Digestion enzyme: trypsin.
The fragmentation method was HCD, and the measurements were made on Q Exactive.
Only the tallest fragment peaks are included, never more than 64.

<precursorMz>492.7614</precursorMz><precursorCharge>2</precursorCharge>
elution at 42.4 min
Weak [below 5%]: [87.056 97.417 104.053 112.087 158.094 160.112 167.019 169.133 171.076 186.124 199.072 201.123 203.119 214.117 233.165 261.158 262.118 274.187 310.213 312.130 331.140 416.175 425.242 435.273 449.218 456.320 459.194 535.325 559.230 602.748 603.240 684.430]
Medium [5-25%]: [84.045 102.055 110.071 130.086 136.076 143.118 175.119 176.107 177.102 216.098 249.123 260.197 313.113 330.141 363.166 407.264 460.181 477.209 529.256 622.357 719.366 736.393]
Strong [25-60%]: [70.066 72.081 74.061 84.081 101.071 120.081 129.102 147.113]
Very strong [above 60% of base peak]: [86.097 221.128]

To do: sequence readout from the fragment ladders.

The neutral mass is 983.508 Da for the 2+ precursor at m/z 492.7614.

y ladder, starting at 19.018 for water plus a proton, read from the C-terminus:
y1 147.113: +128.095 = K
y2 260.197: +113.084 = L/I
y3 407.264: +147.067 = F
y4 535.325: +128.061 = Q
y5 622.357: +87.032 = S
y6 736.393: +114.036 = N
Last y ion to whole peptide (MH+): 248.12 = a gap that fits F + T (order open)

b ladder, starting at 1.007 for a proton, read from the N-terminus:
b2 249.123: +248.116 = a gap that fits F + T (order open)
b3 363.166: +114.043 = N

The steps fix [gap 248.116]NSQFLK, where a mass stands for residues that they leave open. L is written for L/I.

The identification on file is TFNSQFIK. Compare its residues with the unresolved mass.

248.116 = TF (calculated 248.116)
Peptide mass: 983.508 Da (calculated).

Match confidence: 99%
Ion assignments: 221.128 = a2+ | 86.097 = imm(L/I) | 120.081 = imm(F) | 129.102 = y1-H2O+ | 84.081 = imm(K-NH3) | 147.113 = y1+ | 101.071 = imm(Q) | 74.061 = a1+ | 130.086 = y1-NH3+ | 84.045 = imm(Q-NH3) | 736.393 = y6+ | 330.141 = NSQ internal | 477.209 = FNSQ internal | 260.197 = y2+ | 622.357 = y5+ | 363.166 = b3+ | 216.098 = SQ internal | 407.264 = y3+ | 249.123 = b2+ | 719.366 = y6-NH3+ | 87.056 = imm(N) | 312.130 = NSQ-H2O internal | 233.165 = FI-CO internal | 261.158 = FI internal | 535.325 = y4+ | 262.118 = FN internal